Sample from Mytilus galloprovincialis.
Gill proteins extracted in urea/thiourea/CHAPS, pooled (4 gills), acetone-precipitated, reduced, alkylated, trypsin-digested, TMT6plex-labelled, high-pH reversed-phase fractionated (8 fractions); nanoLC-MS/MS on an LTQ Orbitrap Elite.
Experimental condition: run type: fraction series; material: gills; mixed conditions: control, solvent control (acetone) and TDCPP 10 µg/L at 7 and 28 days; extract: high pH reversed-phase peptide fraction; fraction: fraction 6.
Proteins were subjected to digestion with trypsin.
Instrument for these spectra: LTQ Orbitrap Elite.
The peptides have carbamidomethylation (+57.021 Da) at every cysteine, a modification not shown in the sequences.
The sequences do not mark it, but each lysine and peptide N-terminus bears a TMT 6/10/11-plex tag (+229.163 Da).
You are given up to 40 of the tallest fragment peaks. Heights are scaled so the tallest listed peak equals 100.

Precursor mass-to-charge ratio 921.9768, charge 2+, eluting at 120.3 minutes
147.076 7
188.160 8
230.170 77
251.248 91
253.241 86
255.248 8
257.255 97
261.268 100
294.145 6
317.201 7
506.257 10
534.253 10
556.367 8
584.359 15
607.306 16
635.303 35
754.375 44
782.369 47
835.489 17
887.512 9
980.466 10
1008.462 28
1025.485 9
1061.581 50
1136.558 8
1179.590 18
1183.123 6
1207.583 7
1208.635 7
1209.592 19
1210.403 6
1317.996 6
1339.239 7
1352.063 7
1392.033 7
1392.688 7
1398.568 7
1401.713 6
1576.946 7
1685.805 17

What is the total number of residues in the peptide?
Residues: 12.

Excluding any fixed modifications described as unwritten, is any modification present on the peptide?
No modification to report.

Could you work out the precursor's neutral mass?
The value is 1841.939 Da, the product of (m/z − 1.00728) and 2.

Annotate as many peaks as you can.
147.08: y1 +Q, 294.15: y2 +F, 835.49: y5 +KPS, 1061.58: y7 +PE, 317.20: b1 +S, 534.25: b3 +GC, 635.30: b4 +T, 782.37: b5 +F, 1008.46: b7 +PE, 506.26: a3, 607.31: a4, 754.38: a5, 980.47: a7, 584.36: internal PEK, 230.17: intact tag

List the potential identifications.
SGCTFPEKPSFQ
Estimated confidence: 0.98

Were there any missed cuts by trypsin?
No site was missed.

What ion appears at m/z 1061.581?
What appears at m/z 1061.581 is y7, namely the last 7 residues (PEKPSFQ), charge 1+.

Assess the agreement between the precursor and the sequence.
We calculate m/z 921.9767, so the error is +0.2 ppm.

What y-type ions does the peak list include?
y1, y2, y5 and y7.